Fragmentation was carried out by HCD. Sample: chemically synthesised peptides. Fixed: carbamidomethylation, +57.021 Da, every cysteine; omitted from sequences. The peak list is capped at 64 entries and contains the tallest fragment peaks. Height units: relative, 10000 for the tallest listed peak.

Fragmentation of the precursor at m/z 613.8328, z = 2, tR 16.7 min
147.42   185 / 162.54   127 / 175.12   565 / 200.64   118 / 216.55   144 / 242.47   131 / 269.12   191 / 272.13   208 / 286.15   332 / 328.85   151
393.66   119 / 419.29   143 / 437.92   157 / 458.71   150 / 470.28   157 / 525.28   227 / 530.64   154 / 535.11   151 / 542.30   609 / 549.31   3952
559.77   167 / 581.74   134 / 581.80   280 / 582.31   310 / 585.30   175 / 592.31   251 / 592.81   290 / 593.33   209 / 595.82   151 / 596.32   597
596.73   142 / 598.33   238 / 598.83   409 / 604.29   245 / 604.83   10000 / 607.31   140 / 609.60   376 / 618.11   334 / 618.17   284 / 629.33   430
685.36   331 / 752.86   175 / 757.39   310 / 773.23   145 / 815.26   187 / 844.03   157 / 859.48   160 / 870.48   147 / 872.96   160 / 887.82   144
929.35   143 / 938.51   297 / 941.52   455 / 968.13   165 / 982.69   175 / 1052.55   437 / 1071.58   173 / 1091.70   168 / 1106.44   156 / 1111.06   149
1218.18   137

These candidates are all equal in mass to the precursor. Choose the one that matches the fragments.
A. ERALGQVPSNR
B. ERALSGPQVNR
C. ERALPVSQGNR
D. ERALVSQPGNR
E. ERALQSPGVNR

E fits best.

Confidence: 99%
Fragment ions: 175.12 y1; 542.30 y5; 629.33 y6; 757.39 y7; 870.48 y8; 941.52 y9; 549.31 y10^2; 286.15 b2; 470.28 b4; 598.33 b5; 685.36 b6; 938.51 b9; 1052.55 b10; 272.13 y2-17; 525.28 y5-17; 269.12 b2-17; 604.83 p-18^2